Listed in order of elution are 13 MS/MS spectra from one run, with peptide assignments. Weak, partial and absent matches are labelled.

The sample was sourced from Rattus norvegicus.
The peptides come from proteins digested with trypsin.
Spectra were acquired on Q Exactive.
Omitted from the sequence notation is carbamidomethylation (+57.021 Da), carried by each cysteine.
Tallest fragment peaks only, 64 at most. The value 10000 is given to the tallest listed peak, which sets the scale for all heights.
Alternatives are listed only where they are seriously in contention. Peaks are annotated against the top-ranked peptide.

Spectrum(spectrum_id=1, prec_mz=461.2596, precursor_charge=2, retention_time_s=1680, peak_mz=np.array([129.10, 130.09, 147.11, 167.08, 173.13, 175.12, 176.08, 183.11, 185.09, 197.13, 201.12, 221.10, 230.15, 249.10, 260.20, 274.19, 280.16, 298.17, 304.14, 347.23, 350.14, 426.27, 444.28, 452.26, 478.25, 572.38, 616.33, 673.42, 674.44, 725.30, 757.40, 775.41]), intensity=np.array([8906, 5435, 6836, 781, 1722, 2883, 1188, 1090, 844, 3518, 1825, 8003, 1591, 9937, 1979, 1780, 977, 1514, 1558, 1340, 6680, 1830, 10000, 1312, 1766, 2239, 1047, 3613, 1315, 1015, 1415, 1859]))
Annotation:
147.11 y1 +K
260.20 y2 +I
444.28 y4 +SP
478.25 b3 +KWY
775.41 b6 +SPI
129.10 y1-H2O
130.09 y1-NH3
426.27 y4-H2O
757.40 b6-H2O
452.26 parent-H2O++
280.16 internal SPI-H2O
298.17 internal SPI
Top hit: KWYSPIK 50%
Neutral mass: 920.505 Da

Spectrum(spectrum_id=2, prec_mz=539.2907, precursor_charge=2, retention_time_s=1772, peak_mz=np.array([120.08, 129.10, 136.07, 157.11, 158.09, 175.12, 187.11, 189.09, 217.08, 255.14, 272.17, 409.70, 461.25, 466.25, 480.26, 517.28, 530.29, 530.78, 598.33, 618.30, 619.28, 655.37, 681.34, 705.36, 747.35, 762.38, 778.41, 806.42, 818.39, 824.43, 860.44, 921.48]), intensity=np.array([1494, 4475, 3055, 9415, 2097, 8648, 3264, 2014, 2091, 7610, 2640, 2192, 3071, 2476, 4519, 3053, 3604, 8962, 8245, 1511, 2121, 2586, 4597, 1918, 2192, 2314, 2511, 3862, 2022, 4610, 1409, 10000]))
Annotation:
175.12 y1 +R
272.17 y2 +P
598.33 y6
824.43 y8 +PE
921.48 y9 +P
461.25 y9++
480.26 b4
705.36 b7 +PGA
806.42 b8 +T
157.11 y1-H2O
158.09 y1-NH3
255.14 y2-NH3
530.29 parent-H2O++
530.78 parent-NH3++
Top hit: RPPEPGATPR 99%
Calculated monoisotopic mass: 1076.5727 Da; Precursor error: -5.4 ppm; Neutral mass: 1076.567 Da

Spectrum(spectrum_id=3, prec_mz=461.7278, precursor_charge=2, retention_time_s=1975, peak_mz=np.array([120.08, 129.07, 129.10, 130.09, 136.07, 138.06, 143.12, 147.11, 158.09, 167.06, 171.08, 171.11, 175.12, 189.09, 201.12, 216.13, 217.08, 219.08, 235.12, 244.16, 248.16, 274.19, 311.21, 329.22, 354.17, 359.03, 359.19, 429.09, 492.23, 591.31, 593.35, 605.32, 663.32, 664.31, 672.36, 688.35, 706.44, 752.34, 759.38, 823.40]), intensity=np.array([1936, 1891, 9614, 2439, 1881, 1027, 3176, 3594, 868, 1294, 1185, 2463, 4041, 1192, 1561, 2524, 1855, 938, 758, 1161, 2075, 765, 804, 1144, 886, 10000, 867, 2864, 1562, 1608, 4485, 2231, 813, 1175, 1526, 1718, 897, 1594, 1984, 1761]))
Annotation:
147.11 y1 +K
248.16 y2 +T
492.23 y4 +DE
605.32 y5 +I
752.34 y6 +M[Oxidation]
823.40 y7 +A
171.11 b2 +VA
129.10 y1-H2O
130.09 y1-NH3
359.19 y3-H2O
688.35 y6-CH4SO
143.12 a2
Top hit: VAM[Oxidation]IDETK 99%
Calculated monoisotopic mass: 921.4477 Da; Precursor error: -7.2 ppm; Neutral mass: 921.441 Da

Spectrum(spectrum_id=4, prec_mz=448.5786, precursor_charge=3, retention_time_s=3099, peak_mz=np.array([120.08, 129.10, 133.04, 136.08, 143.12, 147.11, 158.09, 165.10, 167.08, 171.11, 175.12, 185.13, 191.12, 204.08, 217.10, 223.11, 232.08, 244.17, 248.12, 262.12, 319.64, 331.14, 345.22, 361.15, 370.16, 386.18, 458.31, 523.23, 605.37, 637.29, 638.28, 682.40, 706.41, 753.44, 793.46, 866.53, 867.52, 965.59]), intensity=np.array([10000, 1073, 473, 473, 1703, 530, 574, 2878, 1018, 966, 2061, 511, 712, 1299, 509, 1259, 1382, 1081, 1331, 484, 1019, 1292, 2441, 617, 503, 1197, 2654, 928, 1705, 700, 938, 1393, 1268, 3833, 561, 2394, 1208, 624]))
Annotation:
147.11 y1 +K
244.17 y2 +P
682.40 y6
753.44 y7 +A
866.53 y8 +I
965.59 y9 +V
129.10 y1-H2O
331.14 internal CAV
120.08 imm F
133.04 imm C(cam)
Top hit: FCAVIAGRPQPK 99%
Calculated monoisotopic mass: 1342.7180 Da; Precursor error: -3.0 ppm; Neutral mass: 1342.714 Da

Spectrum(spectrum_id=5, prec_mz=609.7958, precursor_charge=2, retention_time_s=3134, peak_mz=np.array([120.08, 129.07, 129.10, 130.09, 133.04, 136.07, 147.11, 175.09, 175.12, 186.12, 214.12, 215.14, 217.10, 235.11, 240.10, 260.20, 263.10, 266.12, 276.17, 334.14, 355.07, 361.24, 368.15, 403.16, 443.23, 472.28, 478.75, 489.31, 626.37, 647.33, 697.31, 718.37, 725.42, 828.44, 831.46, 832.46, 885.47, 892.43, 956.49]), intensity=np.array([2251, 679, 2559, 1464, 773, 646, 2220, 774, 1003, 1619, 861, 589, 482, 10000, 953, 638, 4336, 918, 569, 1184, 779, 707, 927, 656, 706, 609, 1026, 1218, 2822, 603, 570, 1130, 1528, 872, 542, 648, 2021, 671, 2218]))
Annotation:
147.11 y1 +K
260.20 y2 +L
361.24 y3 +T
489.31 y4 +Q
626.37 y5 +H
725.42 y6 +V
885.47 y7 +C
443.23 y7++
956.49 y8 +A
478.75 y8++
263.10 b2 +DF
334.14 b3 +A
129.10 y1-H2O
130.09 y1-NH3
472.28 y4-NH3
235.11 a2
215.14 internal TL
266.12 internal HQ
120.08 imm F
133.04 imm C(cam)
Top hit: DFACVHQTLK 99%
Calculated monoisotopic mass: 1217.5863 Da; Precursor error: -7.6 ppm; Neutral mass: 1217.577 Da

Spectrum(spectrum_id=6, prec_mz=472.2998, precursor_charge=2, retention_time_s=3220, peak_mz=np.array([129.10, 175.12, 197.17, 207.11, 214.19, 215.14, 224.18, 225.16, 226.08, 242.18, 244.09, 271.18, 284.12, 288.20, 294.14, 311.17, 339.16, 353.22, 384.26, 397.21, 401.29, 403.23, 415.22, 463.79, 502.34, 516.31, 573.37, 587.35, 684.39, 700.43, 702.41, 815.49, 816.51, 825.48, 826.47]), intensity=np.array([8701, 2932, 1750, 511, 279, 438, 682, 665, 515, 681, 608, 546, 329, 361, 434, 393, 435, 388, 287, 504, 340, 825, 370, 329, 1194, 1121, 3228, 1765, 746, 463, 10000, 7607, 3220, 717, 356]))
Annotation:
175.12 y1 +R
288.20 y2 +I
401.29 y3 +L
502.34 y4 +T
573.37 y5 +A
702.41 y6 +E
815.49 y7 +L
242.18 b2 +KL
271.18 y2-NH3
384.26 y3-NH3
684.39 y6-H2O
224.18 b2-H2O
225.16 b2-NH3
353.22 b3-H2O
214.19 a2
463.79 parent-NH3++
215.14 internal TL
415.22 internal LEAT
Top hit: KLEATLIR 99%
Calculated monoisotopic mass: 942.5862 Da; Precursor error: -1.2 ppm; Neutral mass: 942.585 Da

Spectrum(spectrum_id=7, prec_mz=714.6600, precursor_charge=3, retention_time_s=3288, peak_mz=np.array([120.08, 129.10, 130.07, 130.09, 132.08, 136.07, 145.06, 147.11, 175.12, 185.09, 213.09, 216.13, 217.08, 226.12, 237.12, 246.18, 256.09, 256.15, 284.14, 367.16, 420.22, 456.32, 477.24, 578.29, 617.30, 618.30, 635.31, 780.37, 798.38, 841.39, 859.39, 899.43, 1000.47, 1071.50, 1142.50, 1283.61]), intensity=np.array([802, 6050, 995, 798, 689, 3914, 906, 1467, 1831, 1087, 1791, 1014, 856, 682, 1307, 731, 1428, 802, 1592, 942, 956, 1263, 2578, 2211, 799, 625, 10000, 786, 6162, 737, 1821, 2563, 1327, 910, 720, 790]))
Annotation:
175.12 y1 +R
420.22 y4 +SAS
477.24 y5 +G
578.29 y6 +T
635.31 y7 +G
798.38 y8 +Y
899.43 y9 +T
1000.47 y10 +T
1071.50 y11 +A
1283.61 y13 +PD
145.06 b2 +GS
859.39 b8
1142.50 b11 +PDA
617.30 y7-H2O
618.30 y7-NH3
780.37 y8-H2O
256.09 b3-H2O
841.39 b8-H2O
185.09 internal PD-CO
213.09 internal PD
216.13 internal SK
217.08 internal SE
136.07 imm Y
Top hit: GSESSKPWPDATTYGTGSASR 99%
Calculated monoisotopic mass: 2140.9661 Da; Precursor error: -3.7 ppm; Neutral mass: 2140.958 Da

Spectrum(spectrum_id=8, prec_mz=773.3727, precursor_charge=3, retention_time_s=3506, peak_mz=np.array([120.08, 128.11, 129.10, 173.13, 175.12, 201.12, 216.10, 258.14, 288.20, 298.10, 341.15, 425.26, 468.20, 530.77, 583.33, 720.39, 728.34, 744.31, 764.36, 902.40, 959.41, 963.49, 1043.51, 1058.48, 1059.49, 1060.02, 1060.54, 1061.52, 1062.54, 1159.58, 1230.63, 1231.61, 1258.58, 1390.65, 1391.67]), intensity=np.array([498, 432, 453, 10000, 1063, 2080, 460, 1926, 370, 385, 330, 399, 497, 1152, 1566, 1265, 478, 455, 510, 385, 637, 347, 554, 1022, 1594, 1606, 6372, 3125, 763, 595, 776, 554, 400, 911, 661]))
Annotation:
175.12 y1 +R
288.20 y2 +L
425.26 y3 +H
583.33 y5 +GT
720.39 y6 +H
963.49 y8 +NE
1060.54 y9 +P
530.77 y9++
1159.58 y10 +V
1230.63 y11 +A
1390.65 y12 +C
764.36 y13++ +H
1059.49 y19++
201.12 b2 +SI
258.14 b3 +G
1258.58 b12
1043.51 y9-NH3
173.13 a2
216.10 internal GAS
298.10 internal HC
341.15 internal PNE
468.20 internal HCAV
120.08 imm F
Top hit: SIGASVEFHCAVPNEHGTHLR 99%
Calculated monoisotopic mass: 2317.1022 Da; Precursor error: -2.6 ppm; Neutral mass: 2317.096 Da

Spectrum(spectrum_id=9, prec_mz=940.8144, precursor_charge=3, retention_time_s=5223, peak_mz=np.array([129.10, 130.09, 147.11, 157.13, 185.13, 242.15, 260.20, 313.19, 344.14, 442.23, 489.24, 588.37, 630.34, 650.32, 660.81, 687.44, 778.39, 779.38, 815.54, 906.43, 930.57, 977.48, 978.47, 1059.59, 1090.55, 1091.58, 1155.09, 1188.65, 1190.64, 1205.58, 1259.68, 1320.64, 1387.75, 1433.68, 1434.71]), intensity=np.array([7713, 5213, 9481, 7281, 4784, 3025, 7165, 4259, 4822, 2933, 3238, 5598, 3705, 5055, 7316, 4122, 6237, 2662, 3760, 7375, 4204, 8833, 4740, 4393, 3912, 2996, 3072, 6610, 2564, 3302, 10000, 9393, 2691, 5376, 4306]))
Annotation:
147.11 y1 +K
260.20 y2 +I
588.37 y5 +NTL
687.44 y6 +V
815.54 y7 +K
930.57 y8 +D
1059.59 y9 +E
1188.65 y10 +E
1259.68 y11 +A
630.34 y11++
1387.75 y12 +Q
185.13 b2 +AL
313.19 b3 +Q
442.23 b4 +E
650.32 b6 +AH
778.39 b7 +Q
906.43 b8 +Q
977.48 b9 +A
489.24 b9++
1090.55 b10 +L
1205.58 b11 +D
1320.64 b12 +D
660.81 b12++
1433.68 b13 +L
129.10 y1-H2O
130.09 y1-NH3
157.13 a2
242.15 internal LQ
344.14 internal LDD
Top hit: ALQEAHQQALDDLQAEEDKVNTLIK 99%
Calculated monoisotopic mass: 2819.4301 Da; Precursor error: -3.1 ppm; Neutral mass: 2819.421 Da

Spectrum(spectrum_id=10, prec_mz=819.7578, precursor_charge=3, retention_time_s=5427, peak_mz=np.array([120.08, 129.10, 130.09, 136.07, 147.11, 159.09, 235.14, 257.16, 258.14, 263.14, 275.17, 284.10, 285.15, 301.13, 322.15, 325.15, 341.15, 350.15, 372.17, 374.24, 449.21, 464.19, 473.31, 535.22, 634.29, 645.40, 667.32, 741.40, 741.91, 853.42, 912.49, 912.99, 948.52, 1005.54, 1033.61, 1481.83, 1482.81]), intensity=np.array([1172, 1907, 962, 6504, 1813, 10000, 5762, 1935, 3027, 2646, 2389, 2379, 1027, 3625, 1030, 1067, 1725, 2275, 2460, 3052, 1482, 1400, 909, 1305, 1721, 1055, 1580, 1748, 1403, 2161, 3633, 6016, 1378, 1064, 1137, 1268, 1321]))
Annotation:
147.11 y1 +K
275.17 y2 +Q
374.24 y3 +V
473.31 y4 +V
645.40 y6 +AT
1033.61 y9 +QFL
1481.83 y13
741.40 y13++
912.49 y17++
263.14 b2 +VY
449.21 b3 +W
634.29 b5 +NA
129.10 y1-H2O
130.09 y1-NH3
257.16 y2-H2O
258.14 y2-NH3
235.14 a2
301.13 internal WN
322.15 internal YW-CO
350.15 internal YW
372.17 internal WNA
464.19 internal YWN
120.08 imm F
136.07 imm Y
159.09 imm W
912.99 y17++ iso1
Top hit: VYWNAPSSAPDHVQFLATVVQK 90%
Calculated monoisotopic mass: 2456.2488 Da; Precursor error: +1.1 ppm; Neutral mass: 2456.252 Da

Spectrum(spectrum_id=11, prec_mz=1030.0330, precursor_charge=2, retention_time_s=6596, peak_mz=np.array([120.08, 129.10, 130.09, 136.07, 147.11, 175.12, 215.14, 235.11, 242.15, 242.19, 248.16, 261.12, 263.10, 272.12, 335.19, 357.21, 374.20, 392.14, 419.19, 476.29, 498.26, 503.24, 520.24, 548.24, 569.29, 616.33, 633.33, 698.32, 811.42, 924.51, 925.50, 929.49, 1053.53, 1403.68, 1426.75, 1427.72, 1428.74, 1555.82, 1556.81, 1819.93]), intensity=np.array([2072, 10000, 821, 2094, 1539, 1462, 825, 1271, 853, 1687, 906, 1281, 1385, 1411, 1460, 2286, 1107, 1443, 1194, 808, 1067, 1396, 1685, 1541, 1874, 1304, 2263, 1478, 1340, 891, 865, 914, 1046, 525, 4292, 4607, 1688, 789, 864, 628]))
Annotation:
147.11 y1 +K
248.16 y2 +T
335.19 y3 +S
498.26 y4 +Y
569.29 y5 +A
698.32 y6 +E
811.42 y7 +L
924.51 y8 +I
1053.53 y9 +E
1426.75 y12 +PYL
242.19 b2 +LK
357.21 b3 +D
633.33 b5 +FE
129.10 y1-H2O
130.09 y1-NH3
235.11 internal AY
261.12 internal PY
263.10 internal DF
374.20 internal PYL
392.14 internal DFE
520.24 internal KDFE
616.33 internal PYLEI
120.08 imm F
136.07 imm Y
Top hit: LKDFEPYLEILEAYSTK 99%
Calculated monoisotopic mass: 2058.0561 Da; Precursor error: -2.3 ppm; Neutral mass: 2058.051 Da

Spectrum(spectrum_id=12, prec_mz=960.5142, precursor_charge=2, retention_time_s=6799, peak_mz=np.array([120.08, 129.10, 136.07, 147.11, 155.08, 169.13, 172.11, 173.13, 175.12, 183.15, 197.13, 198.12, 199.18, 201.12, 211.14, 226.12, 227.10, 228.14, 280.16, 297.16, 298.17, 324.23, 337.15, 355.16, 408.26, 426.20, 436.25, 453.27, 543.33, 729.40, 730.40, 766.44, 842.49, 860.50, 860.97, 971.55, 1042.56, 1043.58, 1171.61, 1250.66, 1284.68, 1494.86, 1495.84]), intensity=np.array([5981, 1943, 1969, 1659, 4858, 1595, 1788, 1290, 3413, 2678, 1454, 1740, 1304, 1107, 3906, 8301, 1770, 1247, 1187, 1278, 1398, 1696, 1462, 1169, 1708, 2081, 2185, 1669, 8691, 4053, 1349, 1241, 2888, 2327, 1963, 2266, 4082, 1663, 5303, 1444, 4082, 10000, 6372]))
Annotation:
175.12 y1 +R
543.33 y5
729.40 y6 +W
842.49 y7 +L
971.55 y8 +E
1042.56 y9 +A
1171.61 y10 +E
1284.68 y11 +L
1494.86 y13 +PL
355.16 b4
426.20 b5 +A
337.15 b4-H2O
155.08 internal PG
173.13 internal SL-CO
183.15 internal PL-CO
201.12 internal SL
211.14 internal PL
226.12 internal PGA
227.10 internal EP
280.16 internal PSL-H2O
298.17 internal PSL
324.23 internal PLL
436.25 internal PGAPL
453.27 internal PLLE
Top hit: AEPGAPLLEAELWPSLAR 99%
Calculated monoisotopic mass: 1919.0153 Da; Precursor error: -0.7 ppm; Neutral mass: 1919.014 Da

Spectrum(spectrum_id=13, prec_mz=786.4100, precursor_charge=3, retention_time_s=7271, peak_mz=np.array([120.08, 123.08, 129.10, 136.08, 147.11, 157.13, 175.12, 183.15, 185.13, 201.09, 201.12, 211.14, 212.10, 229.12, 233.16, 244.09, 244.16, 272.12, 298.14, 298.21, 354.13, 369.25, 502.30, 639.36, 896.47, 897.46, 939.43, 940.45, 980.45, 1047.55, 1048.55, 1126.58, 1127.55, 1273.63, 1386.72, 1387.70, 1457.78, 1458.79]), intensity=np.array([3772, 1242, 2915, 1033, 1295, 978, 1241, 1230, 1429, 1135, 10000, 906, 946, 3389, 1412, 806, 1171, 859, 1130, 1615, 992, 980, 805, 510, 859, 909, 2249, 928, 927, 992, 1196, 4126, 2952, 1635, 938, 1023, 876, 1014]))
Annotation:
147.11 y1 +K
502.30 y4 +QNL
639.36 y5 +H
1126.58 y9
1273.63 y10 +F
1386.72 y11 +L
1457.78 y12 +A
229.12 b2 +DL
129.10 y1-H2O
298.14 b3-H2O
201.12 a2
157.13 internal AI-CO
185.13 internal AI
201.09 internal AE
244.09 internal EN
272.12 internal AEA
298.21 internal AIL
369.25 internal AILA
120.08 imm F
1458.79 y12 iso1
Top hit: DLSSAEAILALFPENFHQNLK 90%
Calculated monoisotopic mass: 2356.2063 Da; Precursor error: +0.8 ppm; Neutral mass: 2356.208 Da